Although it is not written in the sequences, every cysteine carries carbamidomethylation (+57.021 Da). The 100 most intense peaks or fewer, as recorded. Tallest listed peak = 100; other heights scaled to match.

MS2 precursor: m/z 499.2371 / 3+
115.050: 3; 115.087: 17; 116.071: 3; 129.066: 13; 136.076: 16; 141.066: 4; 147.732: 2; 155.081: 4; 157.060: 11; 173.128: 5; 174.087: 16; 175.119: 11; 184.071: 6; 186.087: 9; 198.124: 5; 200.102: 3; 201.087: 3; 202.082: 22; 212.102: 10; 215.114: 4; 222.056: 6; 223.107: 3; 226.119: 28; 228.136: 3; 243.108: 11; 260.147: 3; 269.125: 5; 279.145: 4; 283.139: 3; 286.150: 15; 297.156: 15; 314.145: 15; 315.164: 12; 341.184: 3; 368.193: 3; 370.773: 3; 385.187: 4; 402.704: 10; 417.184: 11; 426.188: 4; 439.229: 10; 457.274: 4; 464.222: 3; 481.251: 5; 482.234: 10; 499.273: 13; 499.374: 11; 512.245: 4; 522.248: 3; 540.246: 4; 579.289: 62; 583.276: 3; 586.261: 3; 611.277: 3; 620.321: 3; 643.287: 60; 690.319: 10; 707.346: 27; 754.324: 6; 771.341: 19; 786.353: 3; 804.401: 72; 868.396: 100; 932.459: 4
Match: NSIGGAGAPQGM(+15.99)YTR
How sure: high
Could also be: none close
Molecular formula: C61H98N20O22S | Calculated mass: 1494.6885 Da | Precursor mass error: +0.6 ppm | Matched intensity: 73% | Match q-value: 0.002 | Order not fixed by the main ion series: N1-S2, G4-A8, Y13-T14
Fragment ions: y(1) 175.12 | y(3) 439.23 | y(4) 586.26 | y(5) 643.29 | y(6) 771.34 | y(7) 868.40 | b(2) 202.08 | b(3) 315.16 | y(5)-CH4SO 579.29 | y(6)-NH3 754.32 | y(7)-CH4SO 804.40 | y(7)-NH3^2 426.19 | y(9)-CH4SO 932.46 | b(2)-H2O 184.07 | b(3)-H2O 297.16 | b(6)-H2O 482.23 | b(7)-NH3 540.25 | b(8)-NH3 611.28 | b(9)-H2O 707.35 | a(2) 174.09 | int. GG 115.05 | int. GA 129.07 | int. QG 186.09 | int. PQ-CO 198.12 | int. AGA 200.10 | int. PQ 226.12 | int. IGG 228.14 | int. GGAG 243.11 | int. PQG 283.14 | imm(Y) 136.08

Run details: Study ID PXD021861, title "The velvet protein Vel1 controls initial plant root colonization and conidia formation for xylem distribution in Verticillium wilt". Source organism: Verticillium dahliae JR2. Sample conditions: strain: JR2; material: mycelium; medium: potato dextrose medium; time: 72 h growth; extract: GFP-Trap affinity pull-down. Cleavage enzyme: trypsin. Tandem mass spectra were obtained on Q Exactive HF. Where isotope peaks gave a fragment's charge, it was converted to its singly charged m/z.